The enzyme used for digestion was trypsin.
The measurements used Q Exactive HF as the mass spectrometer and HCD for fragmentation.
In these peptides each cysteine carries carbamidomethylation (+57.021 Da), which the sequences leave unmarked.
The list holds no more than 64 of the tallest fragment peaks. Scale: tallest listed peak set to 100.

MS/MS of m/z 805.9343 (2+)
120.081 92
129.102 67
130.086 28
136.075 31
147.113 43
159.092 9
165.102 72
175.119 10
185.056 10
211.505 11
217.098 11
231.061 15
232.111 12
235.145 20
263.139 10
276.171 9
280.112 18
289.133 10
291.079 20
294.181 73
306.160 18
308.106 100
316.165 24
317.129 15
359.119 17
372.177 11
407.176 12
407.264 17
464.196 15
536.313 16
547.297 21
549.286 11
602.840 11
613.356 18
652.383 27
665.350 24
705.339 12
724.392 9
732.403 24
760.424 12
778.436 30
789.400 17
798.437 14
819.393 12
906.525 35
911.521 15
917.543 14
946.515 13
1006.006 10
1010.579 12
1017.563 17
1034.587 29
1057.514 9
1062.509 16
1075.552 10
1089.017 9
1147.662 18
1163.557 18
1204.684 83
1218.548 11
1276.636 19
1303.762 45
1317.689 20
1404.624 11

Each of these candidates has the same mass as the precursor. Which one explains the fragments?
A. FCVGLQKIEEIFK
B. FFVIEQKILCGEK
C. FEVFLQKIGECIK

Option: A; peptide: FCVGLQKIEEIFK. Matched b and y ion counts: 20 for A, 2 for B and 2 for C.

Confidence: almost certain, 99%
Annotated peaks: F immonium 120.08; y1-H2O+ 129.10; y1-NH3+ 130.09; y1+ 147.11; y2-H2O+ 276.17; a2+ 280.11; y2+ 294.18; b2+ 308.11; int(CVG) 317.13; int(IEE) 372.18; b3+ 407.18; y3+ 407.26; b4+ 464.20; y4+ 536.31; y11++ 652.38; y5+ 665.35; b6+ 705.34; y12++ 732.40; y6-H2O+ 760.42; y6+ 778.44; y7+ 906.53; b8+ 946.52; y8-NH3+ 1017.56; y8+ 1034.59; b9+ 1075.55; y9+ 1147.66; y10+ 1204.68; y11+ 1303.76; b11+ 1317.69